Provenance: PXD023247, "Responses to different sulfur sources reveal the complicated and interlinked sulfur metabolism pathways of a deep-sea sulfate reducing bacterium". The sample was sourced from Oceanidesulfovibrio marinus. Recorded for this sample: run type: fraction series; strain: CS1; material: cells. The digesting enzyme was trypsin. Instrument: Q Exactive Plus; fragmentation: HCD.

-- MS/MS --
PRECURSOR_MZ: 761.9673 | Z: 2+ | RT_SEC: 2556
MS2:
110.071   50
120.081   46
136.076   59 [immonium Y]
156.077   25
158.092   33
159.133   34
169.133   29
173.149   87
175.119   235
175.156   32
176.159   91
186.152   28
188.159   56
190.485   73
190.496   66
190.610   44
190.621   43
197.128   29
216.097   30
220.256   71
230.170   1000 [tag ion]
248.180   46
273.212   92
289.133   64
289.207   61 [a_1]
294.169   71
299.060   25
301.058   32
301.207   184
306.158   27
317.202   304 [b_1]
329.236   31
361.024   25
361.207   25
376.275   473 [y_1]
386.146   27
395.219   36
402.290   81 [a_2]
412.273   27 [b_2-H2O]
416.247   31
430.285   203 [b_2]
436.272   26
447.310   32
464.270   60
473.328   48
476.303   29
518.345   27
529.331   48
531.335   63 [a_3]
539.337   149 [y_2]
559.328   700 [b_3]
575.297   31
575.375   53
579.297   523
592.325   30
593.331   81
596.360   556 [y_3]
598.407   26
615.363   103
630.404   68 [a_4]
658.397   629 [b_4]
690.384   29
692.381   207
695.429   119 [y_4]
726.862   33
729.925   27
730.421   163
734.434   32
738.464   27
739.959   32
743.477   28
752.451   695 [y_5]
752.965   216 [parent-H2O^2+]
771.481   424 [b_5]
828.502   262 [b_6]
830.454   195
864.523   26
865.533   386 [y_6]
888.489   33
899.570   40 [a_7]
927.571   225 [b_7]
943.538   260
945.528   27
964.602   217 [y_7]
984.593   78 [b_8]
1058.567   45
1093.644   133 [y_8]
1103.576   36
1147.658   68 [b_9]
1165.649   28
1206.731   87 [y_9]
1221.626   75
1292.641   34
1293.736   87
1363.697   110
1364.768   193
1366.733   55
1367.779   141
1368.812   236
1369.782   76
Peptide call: [+229.1629]-SLEVIGVGYK[+229.1629]
Chance of being right: 99%
PTMs: a TMT 6/10/11-plex tag on the N-terminus and a TMT 6/10/11-plex tag on K10 | Elemental formula: C65[13C]8H121N13[15N]2O19 | Matched intensity: 59% | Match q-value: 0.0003 | Source protein: Large ribosomal subunit protein uL6 (rplF, A0A6P1ZCN2) | Residues: 86-95 | Order taken from the database: none